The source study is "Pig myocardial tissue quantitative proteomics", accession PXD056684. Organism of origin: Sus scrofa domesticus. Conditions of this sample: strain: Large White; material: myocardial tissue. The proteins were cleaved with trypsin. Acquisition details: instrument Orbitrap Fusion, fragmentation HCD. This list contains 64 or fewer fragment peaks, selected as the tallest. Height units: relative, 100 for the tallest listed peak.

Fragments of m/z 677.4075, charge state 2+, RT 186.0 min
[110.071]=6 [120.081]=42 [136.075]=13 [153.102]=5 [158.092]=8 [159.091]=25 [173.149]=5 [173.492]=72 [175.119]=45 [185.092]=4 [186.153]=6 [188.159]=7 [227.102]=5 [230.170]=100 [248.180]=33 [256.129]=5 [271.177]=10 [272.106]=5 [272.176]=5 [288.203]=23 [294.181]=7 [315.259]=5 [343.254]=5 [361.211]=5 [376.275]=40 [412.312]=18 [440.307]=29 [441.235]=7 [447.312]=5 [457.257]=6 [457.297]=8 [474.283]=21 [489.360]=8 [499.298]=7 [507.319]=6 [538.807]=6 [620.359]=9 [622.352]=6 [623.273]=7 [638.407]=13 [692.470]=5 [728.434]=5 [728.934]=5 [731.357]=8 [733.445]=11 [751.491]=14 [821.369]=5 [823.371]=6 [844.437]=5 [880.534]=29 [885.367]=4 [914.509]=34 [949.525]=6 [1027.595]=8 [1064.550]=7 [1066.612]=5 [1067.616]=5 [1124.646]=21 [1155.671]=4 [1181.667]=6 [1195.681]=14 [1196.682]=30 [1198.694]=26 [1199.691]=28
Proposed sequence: [+229.1629]-PLPTIEWLR
Est. probability: 99%
Molecular formula: C62[13C]4H105N14[15N]O15
Calculated monoisotopic mass: 1352.8019 Da
Precursor error: -1.1 ppm
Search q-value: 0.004
Precursor neutral mass: 1352.800 Da
Residues whose order the peaks leave open: P3-T4
What each peak is: {"230.170": "cleaved tag", "175.119": "y1", "914.509": "y7", "440.307": "b2", "880.534": "b6", "159.091": "imm. W", "288.203": "y2", "474.283": "y3", "412.312": "a2", "751.491": "b5", "638.407": "b4", "271.177": "y2-NH3", "1027.595": "y8", "158.092": "y1-NH3", "441.235": "int(PTIE)", "457.257": "y3-NH3", "1067.616": "b7 M+1", "1066.612": "b7"}